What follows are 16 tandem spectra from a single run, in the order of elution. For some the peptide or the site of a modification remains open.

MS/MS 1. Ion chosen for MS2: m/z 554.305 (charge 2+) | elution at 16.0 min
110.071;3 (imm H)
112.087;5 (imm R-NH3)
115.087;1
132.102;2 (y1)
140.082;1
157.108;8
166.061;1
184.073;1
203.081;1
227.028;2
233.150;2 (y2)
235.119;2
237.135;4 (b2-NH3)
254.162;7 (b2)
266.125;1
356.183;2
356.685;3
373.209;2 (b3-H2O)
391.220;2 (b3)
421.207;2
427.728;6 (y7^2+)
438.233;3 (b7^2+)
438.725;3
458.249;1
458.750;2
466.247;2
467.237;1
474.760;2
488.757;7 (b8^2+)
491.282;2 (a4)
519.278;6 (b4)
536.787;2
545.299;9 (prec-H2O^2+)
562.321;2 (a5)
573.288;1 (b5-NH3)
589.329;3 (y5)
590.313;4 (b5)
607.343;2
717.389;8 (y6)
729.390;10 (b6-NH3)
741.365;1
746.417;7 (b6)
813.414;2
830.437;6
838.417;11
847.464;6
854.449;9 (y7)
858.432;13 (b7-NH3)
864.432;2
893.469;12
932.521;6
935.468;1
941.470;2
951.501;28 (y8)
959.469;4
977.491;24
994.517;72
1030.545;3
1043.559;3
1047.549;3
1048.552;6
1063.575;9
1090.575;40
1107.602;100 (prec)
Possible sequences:
* RPHQARETL	secure, 99%
Organism: Homo sapiens
Stretches of unproven order: none

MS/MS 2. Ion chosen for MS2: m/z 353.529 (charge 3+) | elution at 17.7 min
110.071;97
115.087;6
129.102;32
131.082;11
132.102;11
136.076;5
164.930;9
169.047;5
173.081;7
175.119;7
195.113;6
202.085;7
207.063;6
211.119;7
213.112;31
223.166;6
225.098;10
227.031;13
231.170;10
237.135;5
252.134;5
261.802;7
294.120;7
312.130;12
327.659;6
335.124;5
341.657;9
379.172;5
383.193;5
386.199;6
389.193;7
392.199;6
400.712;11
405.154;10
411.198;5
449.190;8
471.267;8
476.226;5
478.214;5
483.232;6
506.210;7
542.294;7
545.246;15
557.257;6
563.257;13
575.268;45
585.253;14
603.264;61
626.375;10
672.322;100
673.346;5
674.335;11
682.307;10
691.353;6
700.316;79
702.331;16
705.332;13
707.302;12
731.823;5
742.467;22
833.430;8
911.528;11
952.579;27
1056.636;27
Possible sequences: unassigned

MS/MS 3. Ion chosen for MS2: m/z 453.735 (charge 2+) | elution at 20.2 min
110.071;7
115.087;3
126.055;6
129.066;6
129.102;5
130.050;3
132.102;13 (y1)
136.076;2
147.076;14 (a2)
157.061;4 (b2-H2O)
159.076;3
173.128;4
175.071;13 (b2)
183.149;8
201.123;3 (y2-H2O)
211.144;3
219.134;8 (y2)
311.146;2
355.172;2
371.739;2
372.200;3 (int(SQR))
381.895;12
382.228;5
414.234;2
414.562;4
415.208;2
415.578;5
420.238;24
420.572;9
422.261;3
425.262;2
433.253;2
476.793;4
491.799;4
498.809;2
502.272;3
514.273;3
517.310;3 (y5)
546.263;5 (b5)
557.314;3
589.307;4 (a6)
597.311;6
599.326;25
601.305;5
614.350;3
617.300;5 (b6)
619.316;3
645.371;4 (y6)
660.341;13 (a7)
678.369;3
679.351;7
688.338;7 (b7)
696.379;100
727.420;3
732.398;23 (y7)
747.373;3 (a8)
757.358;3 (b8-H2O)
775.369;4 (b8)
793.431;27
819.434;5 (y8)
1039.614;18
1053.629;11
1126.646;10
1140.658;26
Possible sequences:
* SSSQRAASL	secure, 99%
Organism: Homo sapiens
Stretches of unproven order: none

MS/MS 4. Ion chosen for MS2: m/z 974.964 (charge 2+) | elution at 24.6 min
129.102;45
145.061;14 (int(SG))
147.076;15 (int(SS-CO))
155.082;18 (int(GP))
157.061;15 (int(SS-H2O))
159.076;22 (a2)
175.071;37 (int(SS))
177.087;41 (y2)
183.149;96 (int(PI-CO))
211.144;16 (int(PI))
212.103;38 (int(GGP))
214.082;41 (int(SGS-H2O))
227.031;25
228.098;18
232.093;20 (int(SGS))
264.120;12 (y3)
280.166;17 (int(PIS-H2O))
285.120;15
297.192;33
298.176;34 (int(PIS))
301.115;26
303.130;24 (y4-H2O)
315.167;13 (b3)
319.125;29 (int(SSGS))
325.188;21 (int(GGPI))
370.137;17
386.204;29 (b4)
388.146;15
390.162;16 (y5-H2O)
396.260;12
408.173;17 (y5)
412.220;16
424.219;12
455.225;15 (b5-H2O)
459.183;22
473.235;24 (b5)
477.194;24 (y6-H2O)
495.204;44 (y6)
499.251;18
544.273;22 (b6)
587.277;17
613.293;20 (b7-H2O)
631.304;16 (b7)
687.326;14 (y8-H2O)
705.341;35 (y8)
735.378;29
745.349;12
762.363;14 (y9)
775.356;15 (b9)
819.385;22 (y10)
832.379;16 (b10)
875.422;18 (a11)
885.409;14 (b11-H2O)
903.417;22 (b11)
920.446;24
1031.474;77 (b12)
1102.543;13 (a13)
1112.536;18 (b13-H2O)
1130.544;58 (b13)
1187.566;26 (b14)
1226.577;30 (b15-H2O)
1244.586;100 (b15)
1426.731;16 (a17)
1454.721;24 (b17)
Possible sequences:
* ADKASASGSGAQVGGPISSGSSA	secure, 99%
Organism: Homo sapiens
Stretches of unproven order: A1-K3, G8-S9, P16-I17, S19-G20, S22-A23

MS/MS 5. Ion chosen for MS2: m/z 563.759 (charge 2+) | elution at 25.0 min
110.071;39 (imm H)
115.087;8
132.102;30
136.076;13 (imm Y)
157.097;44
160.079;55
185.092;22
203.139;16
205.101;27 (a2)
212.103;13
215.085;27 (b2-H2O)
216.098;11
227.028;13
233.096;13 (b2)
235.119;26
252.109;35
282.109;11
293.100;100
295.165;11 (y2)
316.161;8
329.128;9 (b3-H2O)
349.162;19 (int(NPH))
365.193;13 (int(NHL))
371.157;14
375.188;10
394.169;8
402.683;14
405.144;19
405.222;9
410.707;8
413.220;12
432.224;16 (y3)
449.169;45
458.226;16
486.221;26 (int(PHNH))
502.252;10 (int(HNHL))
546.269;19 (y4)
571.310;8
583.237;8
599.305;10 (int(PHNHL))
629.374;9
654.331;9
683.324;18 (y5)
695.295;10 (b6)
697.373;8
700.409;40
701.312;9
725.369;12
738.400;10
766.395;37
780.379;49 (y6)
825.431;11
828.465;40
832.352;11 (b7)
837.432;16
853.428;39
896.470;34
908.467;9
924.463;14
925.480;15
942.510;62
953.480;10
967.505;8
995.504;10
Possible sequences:
* MTNPHNHLY	secure, 99%
Organism: Homo sapiens
Stretches of unproven order: M1-T2, L8-Y9
Looks chimeric with: SPNQARAQAAL (2+, m/z 563.80): y1 132.102, b2 185.092, y2 203.139, y6 629.374, b6 654.331, y7 700.409, b7 725.369, y8 828.465, b8 853.428, b9 924.463, y9 942.510, b10 995.504

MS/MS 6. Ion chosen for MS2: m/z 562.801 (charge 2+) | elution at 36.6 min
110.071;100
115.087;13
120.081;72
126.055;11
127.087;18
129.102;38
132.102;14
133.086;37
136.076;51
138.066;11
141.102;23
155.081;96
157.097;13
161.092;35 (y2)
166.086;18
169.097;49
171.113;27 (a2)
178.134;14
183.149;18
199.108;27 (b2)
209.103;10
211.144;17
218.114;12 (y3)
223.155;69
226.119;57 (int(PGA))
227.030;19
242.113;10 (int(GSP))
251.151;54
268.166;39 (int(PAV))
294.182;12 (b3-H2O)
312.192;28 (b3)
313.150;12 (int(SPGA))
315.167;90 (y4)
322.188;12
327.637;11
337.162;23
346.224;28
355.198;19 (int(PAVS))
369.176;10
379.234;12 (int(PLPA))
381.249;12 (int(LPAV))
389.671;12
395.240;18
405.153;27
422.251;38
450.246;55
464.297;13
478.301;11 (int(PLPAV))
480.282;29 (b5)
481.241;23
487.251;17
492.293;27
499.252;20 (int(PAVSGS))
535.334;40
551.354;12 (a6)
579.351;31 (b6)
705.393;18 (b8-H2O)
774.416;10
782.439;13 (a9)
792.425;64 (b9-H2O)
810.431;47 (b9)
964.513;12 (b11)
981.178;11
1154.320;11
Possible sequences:
* TPLPAVSGSPGAA	secure, 99%
Organism: Homo sapiens
Stretches of unproven order: T1-P2, P4-A5, S7-S9

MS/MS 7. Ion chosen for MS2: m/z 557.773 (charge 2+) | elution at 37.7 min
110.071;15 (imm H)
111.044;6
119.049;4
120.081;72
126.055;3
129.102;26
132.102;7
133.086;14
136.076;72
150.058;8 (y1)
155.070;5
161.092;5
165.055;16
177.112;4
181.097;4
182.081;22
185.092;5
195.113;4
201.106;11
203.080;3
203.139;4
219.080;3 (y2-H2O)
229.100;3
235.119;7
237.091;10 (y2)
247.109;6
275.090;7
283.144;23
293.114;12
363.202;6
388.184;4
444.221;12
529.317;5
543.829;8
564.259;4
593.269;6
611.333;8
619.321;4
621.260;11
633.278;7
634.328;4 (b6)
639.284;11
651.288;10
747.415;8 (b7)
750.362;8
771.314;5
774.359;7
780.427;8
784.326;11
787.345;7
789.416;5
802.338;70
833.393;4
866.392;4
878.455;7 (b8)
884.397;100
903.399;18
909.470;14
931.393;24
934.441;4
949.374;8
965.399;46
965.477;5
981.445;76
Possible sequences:
* KPPHSSIMSM	probable, 90%
Organism: Homo sapiens
Stretches of unproven order: K1-S6

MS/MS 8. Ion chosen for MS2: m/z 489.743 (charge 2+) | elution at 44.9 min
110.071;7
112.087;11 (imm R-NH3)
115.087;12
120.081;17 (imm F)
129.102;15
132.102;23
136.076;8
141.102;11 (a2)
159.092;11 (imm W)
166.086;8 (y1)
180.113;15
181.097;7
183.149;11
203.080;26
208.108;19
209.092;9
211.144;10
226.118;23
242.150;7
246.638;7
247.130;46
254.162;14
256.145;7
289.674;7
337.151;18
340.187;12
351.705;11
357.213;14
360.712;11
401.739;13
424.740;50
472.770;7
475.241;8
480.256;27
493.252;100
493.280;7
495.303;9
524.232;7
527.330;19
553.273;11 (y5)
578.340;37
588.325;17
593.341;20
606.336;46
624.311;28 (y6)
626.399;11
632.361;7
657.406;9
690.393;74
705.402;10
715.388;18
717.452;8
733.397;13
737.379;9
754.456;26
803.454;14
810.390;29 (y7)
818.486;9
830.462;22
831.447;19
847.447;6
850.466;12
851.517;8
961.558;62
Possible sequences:
* APWASGSRF	probable, 90%
Organism: Homo sapiens
Stretches of unproven order: A1-P2, S5-R8

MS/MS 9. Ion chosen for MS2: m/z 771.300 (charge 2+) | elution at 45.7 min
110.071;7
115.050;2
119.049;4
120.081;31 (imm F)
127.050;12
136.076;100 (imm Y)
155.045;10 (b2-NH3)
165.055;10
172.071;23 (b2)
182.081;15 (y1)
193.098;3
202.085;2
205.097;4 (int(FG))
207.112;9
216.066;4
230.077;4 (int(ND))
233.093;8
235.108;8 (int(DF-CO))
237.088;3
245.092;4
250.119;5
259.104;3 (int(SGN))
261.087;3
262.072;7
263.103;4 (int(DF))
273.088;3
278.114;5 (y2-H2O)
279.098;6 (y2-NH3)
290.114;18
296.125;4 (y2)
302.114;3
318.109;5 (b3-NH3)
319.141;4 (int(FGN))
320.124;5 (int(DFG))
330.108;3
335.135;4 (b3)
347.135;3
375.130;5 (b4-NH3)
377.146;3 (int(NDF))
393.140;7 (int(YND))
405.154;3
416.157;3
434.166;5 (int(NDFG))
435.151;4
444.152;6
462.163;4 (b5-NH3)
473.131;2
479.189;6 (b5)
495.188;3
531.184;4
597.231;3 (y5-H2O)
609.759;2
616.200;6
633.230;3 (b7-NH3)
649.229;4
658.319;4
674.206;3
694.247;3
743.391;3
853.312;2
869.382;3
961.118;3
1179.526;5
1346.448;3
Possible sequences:
* GNYGSGNYNDFGNY	probable, 90%
Organism: Homo sapiens
Stretches of unproven order: G1-N2, G4-S5, G6-G12

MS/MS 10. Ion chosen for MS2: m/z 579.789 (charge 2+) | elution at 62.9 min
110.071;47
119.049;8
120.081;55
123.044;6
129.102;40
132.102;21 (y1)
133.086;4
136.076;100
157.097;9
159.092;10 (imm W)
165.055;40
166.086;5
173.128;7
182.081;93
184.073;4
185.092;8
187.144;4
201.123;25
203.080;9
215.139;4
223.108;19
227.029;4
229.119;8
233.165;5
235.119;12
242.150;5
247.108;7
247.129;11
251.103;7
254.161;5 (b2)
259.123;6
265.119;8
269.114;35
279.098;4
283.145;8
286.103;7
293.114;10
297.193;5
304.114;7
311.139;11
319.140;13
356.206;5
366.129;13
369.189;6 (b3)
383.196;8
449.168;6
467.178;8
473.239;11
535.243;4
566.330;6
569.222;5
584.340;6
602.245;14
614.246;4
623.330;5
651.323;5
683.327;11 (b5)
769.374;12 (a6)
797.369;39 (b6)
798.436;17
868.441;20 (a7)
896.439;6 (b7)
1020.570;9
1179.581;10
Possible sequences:
* RPDWQNVML	probable, 90%
Organism: Homo sapiens
Stretches of unproven order: R1-P2, W4-Q5

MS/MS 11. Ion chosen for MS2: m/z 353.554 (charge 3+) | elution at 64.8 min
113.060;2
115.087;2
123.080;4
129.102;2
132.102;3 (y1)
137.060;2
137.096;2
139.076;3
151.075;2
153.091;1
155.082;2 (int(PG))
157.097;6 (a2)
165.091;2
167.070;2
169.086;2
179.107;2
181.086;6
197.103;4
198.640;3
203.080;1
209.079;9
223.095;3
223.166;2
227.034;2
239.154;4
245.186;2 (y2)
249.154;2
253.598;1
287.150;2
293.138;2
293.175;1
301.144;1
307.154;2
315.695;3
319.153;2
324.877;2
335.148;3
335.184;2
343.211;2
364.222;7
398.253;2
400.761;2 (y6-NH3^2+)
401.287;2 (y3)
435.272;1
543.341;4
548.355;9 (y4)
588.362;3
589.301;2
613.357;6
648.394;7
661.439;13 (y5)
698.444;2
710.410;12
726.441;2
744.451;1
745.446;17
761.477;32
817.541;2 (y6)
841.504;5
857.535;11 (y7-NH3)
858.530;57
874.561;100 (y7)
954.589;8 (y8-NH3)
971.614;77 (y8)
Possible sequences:
* SPGRLFRLL	secure, 99%
Organism: Homo sapiens
Stretches of unproven order: none

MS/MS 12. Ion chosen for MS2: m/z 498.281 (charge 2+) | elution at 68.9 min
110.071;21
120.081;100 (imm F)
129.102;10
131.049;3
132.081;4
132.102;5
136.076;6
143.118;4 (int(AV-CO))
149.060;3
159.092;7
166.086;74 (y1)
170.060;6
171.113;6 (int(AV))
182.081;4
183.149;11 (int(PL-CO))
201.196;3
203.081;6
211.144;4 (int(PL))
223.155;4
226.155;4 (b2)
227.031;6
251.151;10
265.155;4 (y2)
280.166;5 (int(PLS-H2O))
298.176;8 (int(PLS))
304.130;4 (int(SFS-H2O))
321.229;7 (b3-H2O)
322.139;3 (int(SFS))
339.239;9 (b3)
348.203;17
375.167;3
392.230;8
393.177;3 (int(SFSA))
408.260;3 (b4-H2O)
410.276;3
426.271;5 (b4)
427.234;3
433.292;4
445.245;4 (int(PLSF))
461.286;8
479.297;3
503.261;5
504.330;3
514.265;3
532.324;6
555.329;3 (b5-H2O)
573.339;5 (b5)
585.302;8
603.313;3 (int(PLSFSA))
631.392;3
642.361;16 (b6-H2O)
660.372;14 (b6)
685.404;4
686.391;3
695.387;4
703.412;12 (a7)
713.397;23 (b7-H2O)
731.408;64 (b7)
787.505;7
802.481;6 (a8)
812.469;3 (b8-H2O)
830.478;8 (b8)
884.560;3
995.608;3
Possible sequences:
* KPLSFSAVF	secure, 99%
Organism: Homo sapiens
Stretches of unproven order: K1-P2

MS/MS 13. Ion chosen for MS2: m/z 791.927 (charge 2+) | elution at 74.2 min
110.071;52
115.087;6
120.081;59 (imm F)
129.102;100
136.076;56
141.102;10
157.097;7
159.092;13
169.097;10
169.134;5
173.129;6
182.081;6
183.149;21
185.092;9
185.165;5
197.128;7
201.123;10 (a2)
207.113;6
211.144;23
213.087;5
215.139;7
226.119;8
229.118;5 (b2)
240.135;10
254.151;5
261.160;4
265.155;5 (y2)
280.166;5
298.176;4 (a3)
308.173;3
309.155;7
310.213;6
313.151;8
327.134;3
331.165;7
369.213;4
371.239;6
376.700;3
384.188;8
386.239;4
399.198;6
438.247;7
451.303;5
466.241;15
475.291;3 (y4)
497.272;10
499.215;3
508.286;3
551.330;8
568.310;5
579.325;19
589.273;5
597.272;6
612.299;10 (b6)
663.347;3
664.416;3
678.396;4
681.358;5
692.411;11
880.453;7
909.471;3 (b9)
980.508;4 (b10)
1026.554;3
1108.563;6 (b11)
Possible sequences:
* LDPSQAPSLAQPLVF	probable, 90%
Organism: Homo sapiens
Stretches of unproven order: L1-D2, P3-A6, P7-L9, P12-L13, V14-F15

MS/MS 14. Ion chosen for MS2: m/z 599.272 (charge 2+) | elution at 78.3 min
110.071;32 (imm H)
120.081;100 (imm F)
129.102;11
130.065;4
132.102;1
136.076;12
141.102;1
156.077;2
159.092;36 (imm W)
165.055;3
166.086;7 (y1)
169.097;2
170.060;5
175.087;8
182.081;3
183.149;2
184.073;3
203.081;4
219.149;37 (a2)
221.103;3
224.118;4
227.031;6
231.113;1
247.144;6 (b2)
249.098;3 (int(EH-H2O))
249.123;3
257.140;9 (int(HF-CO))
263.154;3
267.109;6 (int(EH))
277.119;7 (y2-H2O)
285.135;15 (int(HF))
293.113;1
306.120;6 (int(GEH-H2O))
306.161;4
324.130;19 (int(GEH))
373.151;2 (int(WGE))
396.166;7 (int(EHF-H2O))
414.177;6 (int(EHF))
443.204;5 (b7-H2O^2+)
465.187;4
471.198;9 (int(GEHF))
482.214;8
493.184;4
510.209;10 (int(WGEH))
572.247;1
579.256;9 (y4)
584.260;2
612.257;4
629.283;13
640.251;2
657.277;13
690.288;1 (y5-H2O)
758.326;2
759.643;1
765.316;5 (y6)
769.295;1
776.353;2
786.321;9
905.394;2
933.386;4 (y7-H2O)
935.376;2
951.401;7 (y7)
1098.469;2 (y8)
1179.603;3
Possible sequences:
* VFWGEHFEF	secure, 99%
Stretches of unproven order: G4-E5, H6-E8

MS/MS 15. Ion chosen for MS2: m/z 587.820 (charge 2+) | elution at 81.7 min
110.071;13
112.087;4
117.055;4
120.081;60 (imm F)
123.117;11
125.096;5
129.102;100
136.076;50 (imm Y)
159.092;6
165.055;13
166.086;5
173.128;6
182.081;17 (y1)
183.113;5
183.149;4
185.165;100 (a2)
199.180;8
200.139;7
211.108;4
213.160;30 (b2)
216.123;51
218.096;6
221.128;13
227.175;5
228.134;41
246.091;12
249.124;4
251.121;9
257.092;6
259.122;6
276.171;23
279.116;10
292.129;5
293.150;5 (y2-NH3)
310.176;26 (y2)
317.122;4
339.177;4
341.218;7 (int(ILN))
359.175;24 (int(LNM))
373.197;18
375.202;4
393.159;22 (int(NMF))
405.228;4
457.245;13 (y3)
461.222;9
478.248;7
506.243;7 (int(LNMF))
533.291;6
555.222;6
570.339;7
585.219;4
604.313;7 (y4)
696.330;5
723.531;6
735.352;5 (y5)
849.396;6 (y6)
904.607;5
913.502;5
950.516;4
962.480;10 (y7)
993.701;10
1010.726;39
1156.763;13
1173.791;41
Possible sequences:
* VILNMFFKY	secure, 99%
Organism: Homo sapiens
Stretches of unproven order: V1-I2

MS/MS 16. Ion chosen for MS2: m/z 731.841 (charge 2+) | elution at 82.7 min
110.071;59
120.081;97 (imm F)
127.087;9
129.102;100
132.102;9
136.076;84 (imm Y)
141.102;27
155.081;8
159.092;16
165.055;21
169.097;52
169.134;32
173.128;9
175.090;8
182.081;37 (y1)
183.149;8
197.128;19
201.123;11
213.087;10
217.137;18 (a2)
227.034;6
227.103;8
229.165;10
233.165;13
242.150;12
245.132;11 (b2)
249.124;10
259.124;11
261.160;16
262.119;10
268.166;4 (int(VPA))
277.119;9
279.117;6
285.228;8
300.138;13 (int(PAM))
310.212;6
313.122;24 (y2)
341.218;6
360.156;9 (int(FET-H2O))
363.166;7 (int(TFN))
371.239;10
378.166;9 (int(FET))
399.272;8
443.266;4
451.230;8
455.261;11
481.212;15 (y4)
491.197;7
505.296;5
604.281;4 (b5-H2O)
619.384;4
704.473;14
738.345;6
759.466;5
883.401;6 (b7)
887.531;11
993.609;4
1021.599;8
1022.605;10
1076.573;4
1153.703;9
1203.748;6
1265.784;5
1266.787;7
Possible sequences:
* IMFETFNVPAMY	probable, 90%
Stretches of unproven order: I1-M2, F3-N7, P9-A10

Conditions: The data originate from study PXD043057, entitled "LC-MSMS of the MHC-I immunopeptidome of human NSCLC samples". This sample is of Homo sapiens origin. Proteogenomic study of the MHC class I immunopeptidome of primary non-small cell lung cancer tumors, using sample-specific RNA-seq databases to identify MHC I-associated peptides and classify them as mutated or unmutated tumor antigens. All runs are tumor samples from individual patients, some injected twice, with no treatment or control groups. Conditions of this sample: material: lung tumor tissue; clinical group: non-small cell lung carcinoma; extract: MHC class I immunoprecipitation (W6/32), eluted peptides. Measurement was carried out with no protease digestion. Note that the instrument was orbitrap.